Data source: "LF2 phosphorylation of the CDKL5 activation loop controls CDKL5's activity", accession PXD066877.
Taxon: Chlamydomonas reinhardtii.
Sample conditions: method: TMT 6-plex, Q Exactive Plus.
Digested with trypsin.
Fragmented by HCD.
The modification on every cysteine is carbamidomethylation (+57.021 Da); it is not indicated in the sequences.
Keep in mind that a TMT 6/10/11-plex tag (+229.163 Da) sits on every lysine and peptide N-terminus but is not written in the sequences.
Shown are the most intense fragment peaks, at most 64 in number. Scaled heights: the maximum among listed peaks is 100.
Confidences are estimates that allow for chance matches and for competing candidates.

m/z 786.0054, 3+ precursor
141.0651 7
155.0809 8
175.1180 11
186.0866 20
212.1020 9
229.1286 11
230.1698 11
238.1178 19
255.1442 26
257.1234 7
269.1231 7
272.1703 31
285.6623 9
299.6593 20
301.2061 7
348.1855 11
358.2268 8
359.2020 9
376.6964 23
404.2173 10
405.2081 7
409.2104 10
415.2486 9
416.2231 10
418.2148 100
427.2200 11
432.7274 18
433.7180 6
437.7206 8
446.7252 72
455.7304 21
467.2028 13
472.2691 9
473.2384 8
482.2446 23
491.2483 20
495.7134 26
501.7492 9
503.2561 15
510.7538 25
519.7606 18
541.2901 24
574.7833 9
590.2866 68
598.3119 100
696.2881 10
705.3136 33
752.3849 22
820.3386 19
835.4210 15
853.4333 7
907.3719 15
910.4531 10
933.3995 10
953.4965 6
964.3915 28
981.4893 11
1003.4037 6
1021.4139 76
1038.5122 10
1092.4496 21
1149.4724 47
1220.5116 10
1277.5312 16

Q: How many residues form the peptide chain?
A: Residues: 26.

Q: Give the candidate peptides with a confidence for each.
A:
1. AGGGS(ph)GPGTGAGAGAGGSDDSSGSPR (0.99)

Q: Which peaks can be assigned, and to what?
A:
598.3119 → b6-H3PO4
1021.4139 → y11
590.2866 → y6
1149.4724 → y13
705.3136 → y7
272.1703 → y2
964.3915 → y10
255.1442 → y2-NH3
541.2901 → b5-H3PO4
752.3849 → b8-H3PO4
1092.4496 → y12
186.0866 → internal-GAG
820.3386 → y8
1277.5312 → y15
503.2561 → y5
907.3719 → y9
175.1180 → y1
230.1698 → whole tag
981.4893 → b11-H3PO4
910.4531 → b10-H3PO4
1038.5122 → b12-H3PO4
696.2881 → b6
933.3995 → b9-H2O
416.2231 → y4
1220.5116 → y14
415.2486 → b3
212.1020 → internal-GPG
359.2020 → y3
472.2691 → b4
155.0809 → internal-GP
358.2268 → b2
853.4333 → b9-H3PO4
257.1234 → internal-GAGA
301.2061 → b1
1003.4037 → y11-H2O

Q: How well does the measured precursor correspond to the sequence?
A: The calculated value is m/z 786.0049, and the resulting error is +0.7 ppm.

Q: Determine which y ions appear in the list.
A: y1, y2, y3, y4, y5, y6, y7, y8, y9, y10, y11, y12, y13, y14 and y15.

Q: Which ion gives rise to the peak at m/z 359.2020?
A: The peak at m/z 359.2020 is y3: the last 3 residues (SPR), charge 1+.